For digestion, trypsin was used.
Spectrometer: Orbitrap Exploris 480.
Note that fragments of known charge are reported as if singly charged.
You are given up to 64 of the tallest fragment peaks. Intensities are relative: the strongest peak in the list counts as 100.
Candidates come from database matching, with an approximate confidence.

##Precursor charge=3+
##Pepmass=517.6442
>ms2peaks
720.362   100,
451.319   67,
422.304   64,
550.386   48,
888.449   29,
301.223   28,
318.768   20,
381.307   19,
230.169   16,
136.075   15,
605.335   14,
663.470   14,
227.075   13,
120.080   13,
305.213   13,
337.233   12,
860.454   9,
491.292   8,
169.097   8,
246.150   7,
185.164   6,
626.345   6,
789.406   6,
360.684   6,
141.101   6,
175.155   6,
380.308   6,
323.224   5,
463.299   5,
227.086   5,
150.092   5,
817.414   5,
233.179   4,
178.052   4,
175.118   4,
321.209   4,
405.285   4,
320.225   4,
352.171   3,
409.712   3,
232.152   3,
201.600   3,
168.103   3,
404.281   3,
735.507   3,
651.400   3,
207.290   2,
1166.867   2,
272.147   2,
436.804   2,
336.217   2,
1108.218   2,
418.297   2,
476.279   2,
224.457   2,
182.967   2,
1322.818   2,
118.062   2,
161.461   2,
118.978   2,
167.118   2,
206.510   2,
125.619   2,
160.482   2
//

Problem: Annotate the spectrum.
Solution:
451.319: y1
550.386: y2
663.470: y3
491.292: b1
605.335: b2
720.362: b3
817.414: b4
888.449: b5
463.299: a1
860.454: a5
141.101: PA-CO internal
169.097: PA internal
305.213: tag ion

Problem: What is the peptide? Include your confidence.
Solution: (+304.21)-WNDPAIVK(+304.21) (very high, 99%)

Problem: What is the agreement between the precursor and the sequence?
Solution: -0.4 ppm, based on a calculated m/z of 517.6444.

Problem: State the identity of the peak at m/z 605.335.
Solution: The annotation at m/z 605.335 is b2, which stands for the first 2 residues (WN), charge 1+.